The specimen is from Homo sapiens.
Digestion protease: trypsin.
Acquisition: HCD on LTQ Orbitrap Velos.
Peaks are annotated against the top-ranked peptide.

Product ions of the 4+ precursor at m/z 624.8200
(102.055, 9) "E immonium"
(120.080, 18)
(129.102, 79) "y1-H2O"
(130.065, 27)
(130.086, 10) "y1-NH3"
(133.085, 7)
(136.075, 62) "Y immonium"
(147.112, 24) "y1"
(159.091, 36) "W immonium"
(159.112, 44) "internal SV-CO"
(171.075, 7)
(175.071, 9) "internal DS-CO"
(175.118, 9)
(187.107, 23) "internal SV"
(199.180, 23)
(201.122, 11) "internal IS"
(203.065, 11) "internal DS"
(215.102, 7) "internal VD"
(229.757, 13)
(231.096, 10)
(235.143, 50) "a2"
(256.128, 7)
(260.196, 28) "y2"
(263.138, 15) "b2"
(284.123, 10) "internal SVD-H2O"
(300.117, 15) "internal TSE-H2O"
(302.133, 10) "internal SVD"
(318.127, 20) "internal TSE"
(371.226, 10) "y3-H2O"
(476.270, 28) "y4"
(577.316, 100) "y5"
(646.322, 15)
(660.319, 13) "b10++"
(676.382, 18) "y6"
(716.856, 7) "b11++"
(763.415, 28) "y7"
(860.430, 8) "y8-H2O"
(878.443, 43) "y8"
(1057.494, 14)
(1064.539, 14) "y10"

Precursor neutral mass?
Applying (m/z − 1.00728) × 4 yields 2495.251 Da.

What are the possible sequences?
YVKLEDRDNWISVDSVTSEIK
Est. probability: 99%

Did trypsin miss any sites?
2 found, after K3 and R7.

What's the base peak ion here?
That's y5 at m/z 577.316, in other words the last 5 residues (TSEIK), charge 1+.

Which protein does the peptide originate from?
Desmoglein-2 (DSG2, Q14126), residues 428 to 448.

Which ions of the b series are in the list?
b2, b10 and b11.